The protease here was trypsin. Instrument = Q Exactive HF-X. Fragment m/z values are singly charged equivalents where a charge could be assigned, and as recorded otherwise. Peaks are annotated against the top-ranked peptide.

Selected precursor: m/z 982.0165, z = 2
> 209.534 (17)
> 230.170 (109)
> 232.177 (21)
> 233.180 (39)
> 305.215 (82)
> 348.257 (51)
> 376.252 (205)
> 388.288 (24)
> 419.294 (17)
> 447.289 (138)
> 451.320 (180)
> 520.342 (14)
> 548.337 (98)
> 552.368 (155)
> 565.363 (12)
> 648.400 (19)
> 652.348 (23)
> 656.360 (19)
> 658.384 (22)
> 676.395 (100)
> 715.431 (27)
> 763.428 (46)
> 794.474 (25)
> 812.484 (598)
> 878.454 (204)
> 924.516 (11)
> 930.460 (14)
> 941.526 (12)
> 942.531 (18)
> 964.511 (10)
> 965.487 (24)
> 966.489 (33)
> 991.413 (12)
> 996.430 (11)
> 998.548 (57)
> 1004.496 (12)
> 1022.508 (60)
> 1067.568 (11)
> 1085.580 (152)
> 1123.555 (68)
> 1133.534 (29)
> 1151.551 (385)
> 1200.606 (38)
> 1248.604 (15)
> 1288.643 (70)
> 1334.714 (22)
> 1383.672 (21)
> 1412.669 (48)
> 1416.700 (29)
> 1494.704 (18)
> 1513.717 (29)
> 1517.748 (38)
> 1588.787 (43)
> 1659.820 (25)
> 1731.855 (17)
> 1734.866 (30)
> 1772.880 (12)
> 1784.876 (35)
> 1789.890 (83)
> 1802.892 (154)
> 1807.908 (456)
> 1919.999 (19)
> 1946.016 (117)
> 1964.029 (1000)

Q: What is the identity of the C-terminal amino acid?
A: K, lysine.

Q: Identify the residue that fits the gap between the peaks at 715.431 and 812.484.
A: The residue mass of proline (P) is 97.053, which matches the gap of 97.053.

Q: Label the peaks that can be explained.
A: y(1) +K[TMTpro] (451.320), y(2) +T (552.368), y(3) +Y (715.431), y(4) +P (812.484), y(5) +E (941.526), y(6) +G (998.548), y(7) +S (1085.580), y(8) +D (1200.606), b(1) +[TMTpro]-A (376.252), b(2) +A (447.289), b(3) +T (548.337), b(4) +Q (676.395), b(5) +S (763.428), b(6) +D (878.454), b(7) +S (965.487), b(8) +G (1022.508), b(9) +E (1151.551), b(10) +P (1248.604), y(4)-H2O (794.474), y(7)-H2O (1067.568), b(4)-H2O (658.384), b(8)-H2O (1004.496), b(9)-H2O (1133.534), b(12)-H2O (1494.704), a(1) (348.257), a(2) (419.294), a(3) (520.342), a(4) (648.400), a(9) (1123.555), cleaved tag (305.215)

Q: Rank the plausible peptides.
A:
#1 [TMTpro]-AATQSDSGEPYTK[TMTpro], very strong, 99%